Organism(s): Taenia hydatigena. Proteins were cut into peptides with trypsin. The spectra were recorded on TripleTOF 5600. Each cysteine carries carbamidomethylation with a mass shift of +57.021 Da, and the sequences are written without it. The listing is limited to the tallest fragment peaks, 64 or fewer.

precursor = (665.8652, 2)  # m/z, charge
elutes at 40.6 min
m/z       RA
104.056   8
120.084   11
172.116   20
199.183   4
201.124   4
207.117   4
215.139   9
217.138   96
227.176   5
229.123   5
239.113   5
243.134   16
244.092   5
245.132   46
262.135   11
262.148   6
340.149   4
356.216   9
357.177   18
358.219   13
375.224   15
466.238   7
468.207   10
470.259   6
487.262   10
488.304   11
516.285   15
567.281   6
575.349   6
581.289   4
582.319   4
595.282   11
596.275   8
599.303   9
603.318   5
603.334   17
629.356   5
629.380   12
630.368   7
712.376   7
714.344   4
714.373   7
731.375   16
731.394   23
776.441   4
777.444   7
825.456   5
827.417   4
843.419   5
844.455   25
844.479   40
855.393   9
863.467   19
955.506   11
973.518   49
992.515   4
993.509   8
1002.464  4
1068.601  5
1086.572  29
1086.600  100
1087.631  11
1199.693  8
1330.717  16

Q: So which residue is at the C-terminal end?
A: It is lysine (K).

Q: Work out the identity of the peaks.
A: 262.135 = y2; 375.224 = y3; 488.304 = y4; 603.334 = y5; 731.394 = y6; 844.479 = y7; 973.518 = y8; 1086.600 = y9; 1199.693 = y10; 245.132 = b2; 358.219 = b3; 487.262 = b4; 843.419 = b7; 714.373 = y6-NH3; 955.506 = y8-H2O; 1068.601 = y9-H2O; 217.138 = a2; 215.139 = int. LE-CO; 227.176 = int. IL; 243.134 = int. LE; 244.092 = int. QD; 356.216 = int. ILE; 357.177 = int. LQD; 470.259 = int. LQDL; 104.056 = imm. M

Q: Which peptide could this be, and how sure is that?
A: MILELQDLLDK
ID confidence: almost certain
Not ruled out: none close

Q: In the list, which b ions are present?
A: b2, b3, b4 and b7.

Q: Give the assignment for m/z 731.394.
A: The peak at m/z 731.394 is y6: the last 6 residues (QDLLDK), charge 1+.